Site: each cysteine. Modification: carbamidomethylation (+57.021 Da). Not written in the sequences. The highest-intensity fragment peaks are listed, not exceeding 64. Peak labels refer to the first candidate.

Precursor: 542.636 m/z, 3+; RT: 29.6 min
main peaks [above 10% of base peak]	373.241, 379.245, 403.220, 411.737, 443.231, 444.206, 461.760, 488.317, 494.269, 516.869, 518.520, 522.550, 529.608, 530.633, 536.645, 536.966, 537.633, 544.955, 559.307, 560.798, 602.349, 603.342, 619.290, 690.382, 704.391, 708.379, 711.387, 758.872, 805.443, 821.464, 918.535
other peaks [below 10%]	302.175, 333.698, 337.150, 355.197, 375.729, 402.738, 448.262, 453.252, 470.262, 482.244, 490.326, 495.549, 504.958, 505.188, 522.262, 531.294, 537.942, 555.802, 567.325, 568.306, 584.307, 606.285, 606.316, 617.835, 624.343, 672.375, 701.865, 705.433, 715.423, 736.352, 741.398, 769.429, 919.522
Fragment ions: y6 (704.391) | y5 (603.342) | y7 (805.443) | y4 (488.317) | b6 (708.379) | parent-H2O^3 (536.645) | b3 (379.245) | y8 (918.535) | b8^2 (461.760) | parent-NH3^3 (536.966) | b7 (821.464) | b6-H2O (690.382) | internal LPTM (443.231) | y7^2 (403.220) | b10-H2O^2 (560.798) | y11^2 (624.343) | b11-NH3^2 (617.835) | b8-NH3^2 (453.252) | y5^2 (302.175) | y12-NH3^2 (672.375)
Interpretation: KHLPTMLTTDLSLR, very likely
PTMs: none; Molecular formula: C71H124N20O21S; Matched intensity: 55%; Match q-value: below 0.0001; Observed mass: 1624.886 Da

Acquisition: The biological material was derived from Flavobacterium sp. F52. Cultures harvested at mid-late growth, lysed by boiling in LDS buffer, single SDS-PAGE gel band excised, reduced/alkylated, trypsin digested; nanoLC-ESI-MS/MS on Orbitrap Fusion, 60 min gradient, 25 cm column; MaxQuant LFQ. Sample conditions: strain: DSM2064 (UW101); material: whole cells; medium: minimal A medium with xyloglucan. Proteolysis: trypsin. Analysis was carried out on Orbitrap Fusion.